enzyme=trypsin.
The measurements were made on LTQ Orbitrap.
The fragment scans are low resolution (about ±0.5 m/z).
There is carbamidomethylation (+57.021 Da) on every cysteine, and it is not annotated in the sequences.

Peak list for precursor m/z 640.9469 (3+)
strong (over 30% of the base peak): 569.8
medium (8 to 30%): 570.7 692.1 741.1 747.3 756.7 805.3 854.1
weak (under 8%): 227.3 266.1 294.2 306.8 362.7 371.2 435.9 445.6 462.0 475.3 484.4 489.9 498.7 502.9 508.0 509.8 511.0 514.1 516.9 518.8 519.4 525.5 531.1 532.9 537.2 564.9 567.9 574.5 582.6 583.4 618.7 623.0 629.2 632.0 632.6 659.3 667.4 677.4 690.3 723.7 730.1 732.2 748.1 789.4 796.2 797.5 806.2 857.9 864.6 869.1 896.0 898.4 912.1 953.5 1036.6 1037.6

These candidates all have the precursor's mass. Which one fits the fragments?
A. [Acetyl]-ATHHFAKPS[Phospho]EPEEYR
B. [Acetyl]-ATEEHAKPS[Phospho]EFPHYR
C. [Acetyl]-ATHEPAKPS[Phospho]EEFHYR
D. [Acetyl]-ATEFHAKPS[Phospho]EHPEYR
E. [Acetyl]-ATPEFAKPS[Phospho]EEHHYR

E. Match counts for b and y ions: 1 for A, 6 for B, 3 for C, 3 for D and 14 for E.

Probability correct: 99%
Explained peaks: 294.2 -> b3-18, 371.2 -> y5^2, 475.3 -> y3, 518.8 -> y8-98^2, 567.9 -> y8^2, 569.8 -> y13^3, 632.0 -> y9^2, 659.3 -> b6, 692.1 -> y11-98^2, 741.1 -> y11^2 or y5, 756.7 -> y12-98^2, 805.3 -> y12^2, 854.1 -> y13^2, 953.5 -> b9-98